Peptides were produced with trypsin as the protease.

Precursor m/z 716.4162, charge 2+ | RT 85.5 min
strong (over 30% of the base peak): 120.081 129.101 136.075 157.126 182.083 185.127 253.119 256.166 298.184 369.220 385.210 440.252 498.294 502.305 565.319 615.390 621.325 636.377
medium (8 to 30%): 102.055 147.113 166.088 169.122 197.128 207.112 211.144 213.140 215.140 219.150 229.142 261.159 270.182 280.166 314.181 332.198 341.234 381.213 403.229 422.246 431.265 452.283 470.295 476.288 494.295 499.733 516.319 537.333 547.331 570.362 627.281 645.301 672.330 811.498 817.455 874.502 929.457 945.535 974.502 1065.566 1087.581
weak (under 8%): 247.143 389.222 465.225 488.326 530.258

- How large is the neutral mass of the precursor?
  1430.818 Da = 2 × (m/z − 1.00728).

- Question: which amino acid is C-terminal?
  Tyrosine, Y.

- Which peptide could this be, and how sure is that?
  {"ALAIFVPVPSLAAY": 0.99}

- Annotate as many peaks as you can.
  120.081 -> F immonium, 136.075 -> Y immonium, 182.083 -> y1, 185.127 -> b2, 253.119 -> y2, 256.166 -> b3, 332.198 -> int(AIF), 381.213 -> int(PVPS), 431.265 -> int(AIFV), 440.252 -> int(PSLAA), 488.326 -> a5, 494.295 -> int(PVPSL), 516.319 -> b5, 615.390 -> b6, 621.325 -> y6, 811.498 -> b8, 817.455 -> y8